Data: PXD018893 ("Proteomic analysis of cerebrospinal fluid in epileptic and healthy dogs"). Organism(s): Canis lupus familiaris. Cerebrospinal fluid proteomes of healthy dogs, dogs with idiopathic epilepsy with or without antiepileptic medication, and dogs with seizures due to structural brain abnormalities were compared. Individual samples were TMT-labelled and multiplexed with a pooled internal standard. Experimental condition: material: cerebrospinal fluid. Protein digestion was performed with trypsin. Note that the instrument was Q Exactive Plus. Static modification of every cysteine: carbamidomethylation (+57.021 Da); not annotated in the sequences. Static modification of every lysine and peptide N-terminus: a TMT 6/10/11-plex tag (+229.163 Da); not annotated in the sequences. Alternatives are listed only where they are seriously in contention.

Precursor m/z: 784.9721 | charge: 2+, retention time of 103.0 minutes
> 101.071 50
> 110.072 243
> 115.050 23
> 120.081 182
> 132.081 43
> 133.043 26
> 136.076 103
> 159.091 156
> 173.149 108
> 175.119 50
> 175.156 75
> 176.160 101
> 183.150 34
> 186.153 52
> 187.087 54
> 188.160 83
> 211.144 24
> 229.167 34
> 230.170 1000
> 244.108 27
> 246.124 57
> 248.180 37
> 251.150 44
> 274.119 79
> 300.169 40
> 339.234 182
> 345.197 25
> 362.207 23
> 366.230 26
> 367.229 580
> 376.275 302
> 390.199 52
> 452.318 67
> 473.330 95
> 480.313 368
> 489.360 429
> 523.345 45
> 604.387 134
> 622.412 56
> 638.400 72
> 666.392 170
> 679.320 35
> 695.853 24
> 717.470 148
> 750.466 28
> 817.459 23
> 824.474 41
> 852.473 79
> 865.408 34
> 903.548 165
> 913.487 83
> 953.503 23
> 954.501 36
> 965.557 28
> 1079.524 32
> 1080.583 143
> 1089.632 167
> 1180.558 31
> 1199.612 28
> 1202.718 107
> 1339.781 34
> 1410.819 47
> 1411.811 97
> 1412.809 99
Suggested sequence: HLWWLDLK
Posterior probability: 99%
Modified residues: only the fixed ones | Matched intensity: 67% | From protein: Hemopexin (HPX, A0A8C0T7L3) | Neutral mass: 1567.930 Da | Stretches of unproven order: none
Marked peaks:
- imm. H, 110.072
- imm. W, 159.091
- intact tag, 230.170
- internal LW, 300.169
- a1, 339.234
- b1, 367.229
- y1, 376.275
- a2, 452.318
- b2, 480.313
- y2, 489.360
- y3, 604.387
- a3, 638.400
- b3, 666.392
- y4, 717.470
- a4, 824.474
- b4, 852.473
- y5, 903.548
- b5, 965.557
- b6, 1080.583
- y6, 1089.632
- y7, 1202.718